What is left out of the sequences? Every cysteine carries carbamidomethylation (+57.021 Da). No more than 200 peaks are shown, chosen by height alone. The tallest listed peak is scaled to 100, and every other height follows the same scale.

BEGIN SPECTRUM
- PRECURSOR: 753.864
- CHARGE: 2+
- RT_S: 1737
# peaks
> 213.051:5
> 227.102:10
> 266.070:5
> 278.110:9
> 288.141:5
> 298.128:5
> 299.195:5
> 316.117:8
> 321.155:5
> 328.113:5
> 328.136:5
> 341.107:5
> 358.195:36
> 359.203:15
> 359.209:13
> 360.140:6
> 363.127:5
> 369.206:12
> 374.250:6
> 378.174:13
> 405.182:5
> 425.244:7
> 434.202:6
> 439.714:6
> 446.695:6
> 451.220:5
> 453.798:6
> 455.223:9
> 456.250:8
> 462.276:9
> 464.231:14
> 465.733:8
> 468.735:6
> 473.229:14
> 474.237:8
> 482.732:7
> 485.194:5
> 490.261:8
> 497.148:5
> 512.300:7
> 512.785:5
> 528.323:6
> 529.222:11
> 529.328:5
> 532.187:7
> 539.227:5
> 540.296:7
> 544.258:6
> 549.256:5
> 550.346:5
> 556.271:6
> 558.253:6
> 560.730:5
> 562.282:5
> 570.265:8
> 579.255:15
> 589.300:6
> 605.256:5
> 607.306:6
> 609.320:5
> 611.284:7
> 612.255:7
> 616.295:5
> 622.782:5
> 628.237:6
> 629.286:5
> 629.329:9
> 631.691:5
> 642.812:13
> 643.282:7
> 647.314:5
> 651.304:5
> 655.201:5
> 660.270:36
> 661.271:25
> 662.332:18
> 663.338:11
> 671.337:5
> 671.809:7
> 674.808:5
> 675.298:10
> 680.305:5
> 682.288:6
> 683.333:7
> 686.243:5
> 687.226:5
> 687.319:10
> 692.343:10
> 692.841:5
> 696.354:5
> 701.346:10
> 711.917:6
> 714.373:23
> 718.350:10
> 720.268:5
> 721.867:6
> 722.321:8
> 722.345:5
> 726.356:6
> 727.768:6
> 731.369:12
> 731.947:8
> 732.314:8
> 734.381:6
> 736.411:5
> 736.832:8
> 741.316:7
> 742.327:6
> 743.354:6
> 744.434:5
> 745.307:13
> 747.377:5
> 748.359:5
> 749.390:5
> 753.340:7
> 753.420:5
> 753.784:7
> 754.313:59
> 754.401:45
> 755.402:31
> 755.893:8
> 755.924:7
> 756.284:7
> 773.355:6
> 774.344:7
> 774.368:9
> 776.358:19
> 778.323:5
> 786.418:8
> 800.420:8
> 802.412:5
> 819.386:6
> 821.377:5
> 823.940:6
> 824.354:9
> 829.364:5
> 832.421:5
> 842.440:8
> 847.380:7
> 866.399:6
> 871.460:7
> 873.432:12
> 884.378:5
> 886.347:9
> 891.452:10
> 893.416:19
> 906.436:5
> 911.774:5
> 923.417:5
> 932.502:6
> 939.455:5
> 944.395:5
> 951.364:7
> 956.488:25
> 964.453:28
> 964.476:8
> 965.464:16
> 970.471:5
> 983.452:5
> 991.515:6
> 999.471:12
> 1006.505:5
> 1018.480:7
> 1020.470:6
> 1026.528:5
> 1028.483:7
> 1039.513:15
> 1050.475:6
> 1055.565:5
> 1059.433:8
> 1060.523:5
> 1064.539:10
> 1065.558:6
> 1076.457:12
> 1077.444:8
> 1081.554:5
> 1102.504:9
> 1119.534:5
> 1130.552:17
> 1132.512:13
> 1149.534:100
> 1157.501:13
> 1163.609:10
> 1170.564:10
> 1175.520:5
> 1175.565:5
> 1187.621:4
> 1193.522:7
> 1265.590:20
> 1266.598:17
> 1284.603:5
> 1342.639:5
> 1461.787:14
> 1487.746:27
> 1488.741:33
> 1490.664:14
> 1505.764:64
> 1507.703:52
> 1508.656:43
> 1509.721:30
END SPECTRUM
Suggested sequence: GGYVLKDCAGQPEL (confident)
Modified residues: only the fixed ones
Calculated mass: 1505.7184 Da
Intensity explained: 13%
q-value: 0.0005
Source protein: Transketolase 1 (tktA, P27302)
Specificity: one end was not made by the enzyme
Assignments: 358.195: y3, 774.344: y7, 1130.552: y10, 278.110: b3, 490.261: b5, 893.416: b8, 964.453: b9, 482.732: b9++, 1149.534: b11, 999.471: y9-H2O, 1132.512: b11-NH3, 965.464: b9 isotope

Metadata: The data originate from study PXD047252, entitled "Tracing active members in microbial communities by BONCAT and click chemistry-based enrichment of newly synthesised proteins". Species listed for the study: Saccharomyces cerevisiae and Escherichia coli str. K-12 substr. W3110. The study develops a workflow to enrich newly synthesised proteins labelled by BONCAT (azidohomoalanine) using click chemistry and streptavidin affinity capture for metaproteomics. It was tested on a mixture of AHA-labelled E. coli shifted from glucose to lactose and unlabelled yeast. It was then applied to a laboratory biogas reactor community shifted from glucose to ethanol. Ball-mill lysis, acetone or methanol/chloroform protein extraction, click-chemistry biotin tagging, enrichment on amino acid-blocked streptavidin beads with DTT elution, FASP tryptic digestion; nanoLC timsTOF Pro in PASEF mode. Experimental condition: extract: newly synthesised protein eluate (amino acid-blocked streptavidin beads). The digest was prepared with trypsin. Recorded on Bruker Daltonics timsTOF series.